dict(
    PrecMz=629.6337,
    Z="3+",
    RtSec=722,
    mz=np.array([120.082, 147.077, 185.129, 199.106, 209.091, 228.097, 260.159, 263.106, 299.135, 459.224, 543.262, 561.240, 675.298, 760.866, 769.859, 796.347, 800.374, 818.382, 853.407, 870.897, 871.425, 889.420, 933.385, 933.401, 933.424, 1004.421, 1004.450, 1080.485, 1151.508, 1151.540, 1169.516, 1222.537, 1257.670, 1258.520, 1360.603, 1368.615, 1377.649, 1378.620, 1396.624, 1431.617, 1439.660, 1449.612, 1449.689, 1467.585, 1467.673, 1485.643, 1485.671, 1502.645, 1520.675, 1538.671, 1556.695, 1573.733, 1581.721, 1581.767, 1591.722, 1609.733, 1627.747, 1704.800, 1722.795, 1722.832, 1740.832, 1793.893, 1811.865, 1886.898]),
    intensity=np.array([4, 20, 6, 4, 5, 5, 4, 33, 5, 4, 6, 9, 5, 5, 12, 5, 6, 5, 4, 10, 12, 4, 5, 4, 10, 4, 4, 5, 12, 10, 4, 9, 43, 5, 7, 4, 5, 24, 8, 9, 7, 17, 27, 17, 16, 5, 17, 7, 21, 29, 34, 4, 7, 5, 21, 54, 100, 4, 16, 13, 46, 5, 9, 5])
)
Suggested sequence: EPGGTHKEDFASGTAAALAG 0.90
Formula: C80H123N23O30
Calculated mass: 1885.8806 Da
Share of listed intensity explained: 57%
Bond coverage: 6 of 19
Protein's organism: Homo sapiens
Precursor neutral mass: 1885.879 Da
Residues the ladder does not order: E1-A11, S12-A15
Assignments:
120.082 → imm(F)
147.077 → y2
185.129 → internal AL
199.106 → a2
209.091 → b2-H2O
260.159 → y3
263.106 → internal DF
561.240 → b6-H2O
769.859 → b16-H2O++
818.382 → b8-H2O
870.897 → b18++
933.401 → b9-H2O
1080.485 → b10-H2O
1151.508 → b11-H2O
1169.516 → b11
1396.624 → b14-H2O
1467.673 → b15-H2O
1485.671 → b15
1538.671 → b16-H2O
1556.695 → b16
1609.733 → b17-H2O
1627.747 → b17
1722.795 → b18-H2O
1740.832 → b18
1811.865 → b19
1886.898 → prec

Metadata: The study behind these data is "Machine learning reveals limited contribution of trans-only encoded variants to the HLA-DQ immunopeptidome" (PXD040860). Material from Homo sapiens was analysed. Conditions of this sample: run type: fraction series; strain: IHW09090; material: HLA-homozygous B lymphoblastoid cells; medium: RPMI with 15% fetal bovine serum and sodium pyruvate; extract: HLA-DQ-bound peptides (SPVL3 antibody affinity eluate); fraction: RP-HPLC fraction 19. Digestion protocol: none (no protease). Acquired on TripleTOF 5600.